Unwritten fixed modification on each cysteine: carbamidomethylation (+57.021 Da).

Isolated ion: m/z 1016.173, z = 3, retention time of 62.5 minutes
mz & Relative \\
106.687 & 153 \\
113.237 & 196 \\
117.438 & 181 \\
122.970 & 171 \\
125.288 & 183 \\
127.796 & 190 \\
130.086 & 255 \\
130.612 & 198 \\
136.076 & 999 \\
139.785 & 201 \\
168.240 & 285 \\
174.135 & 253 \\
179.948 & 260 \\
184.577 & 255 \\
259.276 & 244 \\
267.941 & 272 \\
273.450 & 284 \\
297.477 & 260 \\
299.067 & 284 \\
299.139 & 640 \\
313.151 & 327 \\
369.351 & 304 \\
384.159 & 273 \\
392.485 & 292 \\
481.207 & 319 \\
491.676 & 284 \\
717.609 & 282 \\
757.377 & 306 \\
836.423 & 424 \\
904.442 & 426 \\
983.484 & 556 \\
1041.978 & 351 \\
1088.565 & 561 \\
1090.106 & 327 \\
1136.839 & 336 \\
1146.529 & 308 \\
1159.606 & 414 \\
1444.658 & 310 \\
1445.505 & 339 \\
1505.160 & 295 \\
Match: DLDHIIEFYGTSAPTNIAAIFEN(-nh3)GEVVK
Estimated confidence: very low, 35%
Other candidates: n/a
Marked peaks: imm Y = 136.076, y_10 = 1088.565, b_8 = 983.484, y_8 = 904.442, b_7 = 836.423, y_11 = 1159.606, int. PTN = 313.151, b_4 = 481.207, b_13-H2O = 1444.658, y_7 = 757.377, y_1-NH3 = 130.086

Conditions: The sample was taken from Prevotella intermedia ATCC 25611 = DSM 20706. The digesting enzyme was trypsin. MS used: Orbitrap Fusion Lumos.